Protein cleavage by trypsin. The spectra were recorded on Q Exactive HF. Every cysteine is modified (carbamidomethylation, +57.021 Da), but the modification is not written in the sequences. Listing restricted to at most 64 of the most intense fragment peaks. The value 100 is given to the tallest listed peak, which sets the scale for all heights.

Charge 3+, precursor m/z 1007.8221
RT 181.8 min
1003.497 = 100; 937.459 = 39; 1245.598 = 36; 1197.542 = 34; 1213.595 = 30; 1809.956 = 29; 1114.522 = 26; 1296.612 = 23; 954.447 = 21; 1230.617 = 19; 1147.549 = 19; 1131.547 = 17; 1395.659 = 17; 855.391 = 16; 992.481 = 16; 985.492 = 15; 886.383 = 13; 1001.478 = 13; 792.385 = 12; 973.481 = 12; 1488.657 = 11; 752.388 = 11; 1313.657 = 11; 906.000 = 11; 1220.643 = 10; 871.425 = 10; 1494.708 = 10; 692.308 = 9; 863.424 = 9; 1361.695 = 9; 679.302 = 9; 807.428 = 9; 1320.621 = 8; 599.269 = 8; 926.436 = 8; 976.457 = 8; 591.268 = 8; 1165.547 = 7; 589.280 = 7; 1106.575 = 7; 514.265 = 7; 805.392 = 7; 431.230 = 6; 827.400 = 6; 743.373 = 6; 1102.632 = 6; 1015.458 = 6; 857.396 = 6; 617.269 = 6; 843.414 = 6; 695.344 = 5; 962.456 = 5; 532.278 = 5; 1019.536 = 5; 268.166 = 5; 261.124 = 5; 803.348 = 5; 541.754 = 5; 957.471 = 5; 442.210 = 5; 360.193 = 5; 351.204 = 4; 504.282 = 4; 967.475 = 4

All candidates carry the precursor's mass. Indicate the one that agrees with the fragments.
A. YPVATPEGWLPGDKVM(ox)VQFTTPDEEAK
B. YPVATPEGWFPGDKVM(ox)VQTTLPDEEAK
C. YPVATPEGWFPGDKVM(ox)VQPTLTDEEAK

Which one? C, YPVATPEGWFPGDKVM(ox)VQPTLTDEEAK. Compare the matched b and y ions: 9 for A, 11 for B and 13 for C.

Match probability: 95%
Fragment ions: 591.268 is y5, 692.308 is y6, 805.392 is y7, 1003.497 is y9, 1131.547 is y10, 1230.617 is y11, 937.459 is y17 2+, 261.124 is b2, 360.193 is b3, 431.230 is b4, 532.278 is b5, 1001.478 is b9, 1245.598 is b11, 985.492 is y9-H2O, 1114.522 is y10-NH3, 1213.595 is y11-NH3, 1313.657 is y12-CH4SO, 514.265 is b5-H2O, 504.282 is a5, 973.481 is a9, 268.166 is int PVA, 617.269 is int PEGWF
Likely also present: ALTGHSQCVQDVVINSDGQFALSGSWDK, 3+, precursor 1007.15. Ions: 679.302 is y6, 695.344 is b7, 792.385 is y7, 863.424 is y8, 954.447 is b9, 1197.542 is b11